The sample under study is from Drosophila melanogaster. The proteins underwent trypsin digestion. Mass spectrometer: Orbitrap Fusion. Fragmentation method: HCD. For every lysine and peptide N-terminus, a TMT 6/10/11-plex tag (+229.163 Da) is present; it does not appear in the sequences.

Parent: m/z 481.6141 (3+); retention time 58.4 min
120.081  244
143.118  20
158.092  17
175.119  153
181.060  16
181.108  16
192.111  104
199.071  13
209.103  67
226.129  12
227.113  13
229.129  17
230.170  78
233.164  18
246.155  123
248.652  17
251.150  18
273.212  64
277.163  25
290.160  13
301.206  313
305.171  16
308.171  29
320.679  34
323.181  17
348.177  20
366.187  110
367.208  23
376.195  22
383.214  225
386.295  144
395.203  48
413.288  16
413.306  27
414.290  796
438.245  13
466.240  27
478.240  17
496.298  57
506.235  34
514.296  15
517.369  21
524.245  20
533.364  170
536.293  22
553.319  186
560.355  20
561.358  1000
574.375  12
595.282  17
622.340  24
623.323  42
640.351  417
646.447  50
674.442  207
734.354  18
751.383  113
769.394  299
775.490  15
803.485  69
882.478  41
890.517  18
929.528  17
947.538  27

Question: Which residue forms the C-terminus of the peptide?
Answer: Arginine, written R.

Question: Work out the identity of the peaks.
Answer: y1 +R (175.12) | y2 +A (246.16) | y3 +H (383.21) | y3(2+) (192.11) | y4 +I (496.30) | y4(2+) (248.65) | y5 +G (553.32) | y5(2+) (277.16) | y6 +S (640.35) | y6(2+) (320.68) | y7 +E (769.39) | y8 +I (882.48) | b1 +A (301.21) | b2 +I (414.29) | b3 +F (561.36) | b4 +I (674.44) | b5 +E (803.49) | b6 +S (890.52) | b7 +G (947.54) | y1-17 (158.09) | y2-17 (229.13) | y3-17 (366.19) | y5-17 (536.29) | y6-18 (622.34) | y6-17 (623.32) | y7-18 (751.38) | y7-18(2+) (376.20) | b7-18 (929.53) | a1 (273.21) | a2 (386.30) | a3 (533.36) | a4 (646.45) | a5 (775.49) | internal-HA-28 (181.11) | internal-HA (209.10) | internal-IH (251.15) | internal-GIH (308.17) | internal-SGIH (395.20) | F immonium (120.08) | whole tag (230.17)

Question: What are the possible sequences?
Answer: AIFIESGIHAR
How sure: firm, 99%

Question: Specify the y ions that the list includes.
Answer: y1, y2, y3, y4, y5, y6, y7 and y8.